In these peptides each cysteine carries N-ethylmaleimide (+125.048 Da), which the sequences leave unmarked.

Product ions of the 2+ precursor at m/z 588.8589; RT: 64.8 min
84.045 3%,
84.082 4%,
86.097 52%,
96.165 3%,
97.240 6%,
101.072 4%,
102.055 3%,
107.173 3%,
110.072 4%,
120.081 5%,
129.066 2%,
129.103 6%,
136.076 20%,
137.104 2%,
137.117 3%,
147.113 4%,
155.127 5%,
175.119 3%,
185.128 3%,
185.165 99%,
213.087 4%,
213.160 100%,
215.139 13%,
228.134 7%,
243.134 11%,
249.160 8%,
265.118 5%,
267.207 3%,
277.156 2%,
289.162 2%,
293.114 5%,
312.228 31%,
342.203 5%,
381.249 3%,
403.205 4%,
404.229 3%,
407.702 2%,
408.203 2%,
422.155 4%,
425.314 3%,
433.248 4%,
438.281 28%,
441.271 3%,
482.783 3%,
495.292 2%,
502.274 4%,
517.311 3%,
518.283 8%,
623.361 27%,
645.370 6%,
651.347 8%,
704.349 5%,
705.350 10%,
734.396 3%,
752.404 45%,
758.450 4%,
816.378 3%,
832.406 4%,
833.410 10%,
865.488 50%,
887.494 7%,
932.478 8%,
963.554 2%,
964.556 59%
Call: VIVIEGQPSVK(+8)
Match confidence: secure
Runners-up: none in contention
Modifications: a heavy SILAC label on K11 | Elemental formula: C47[13C]6H93N11[15N]2O16 | Calculated mass: 1175.7005 Da | Share of listed intensity explained: 73% | Bond coverage: 6 of 10 | Protein match: Protein Pixie (pix, Q9VSS1) | Residues: 540-550 | Neutral mass: 1175.703 Da | Stretches of unproven order: V1-I2, G6-Q7, P8-V10
Peak identities: 84.045 = immonium E-H2O; 86.097 = immonium L/I; 101.072 = immonium Q; 102.055 = immonium E; 137.117 = y1-H2O; 155.127 = y1; 185.165 = a2; 213.160 = b2; 215.139 = int. IE-CO; 243.134 = int. IE; 312.228 = b3; 342.203 = int. VIE; 425.314 = b4; 433.248 = y8^2; 438.281 = y4; 482.783 = y9^2; 623.361 = y6; 734.396 = y7-H2O; 752.404 = y7; 865.488 = y8; 964.556 = y9

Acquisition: The sample was sourced from Drosophila melanogaster. Experimental condition: strain: S2R+; material: cells; silac mix: Hakai knockdown (heavy) vs lacZ control knockdown (light), forward. Peptides were generated by digestion with trypsin. The mass spectrometer used was Q Exactive Plus, with HCD as the fragmentation method.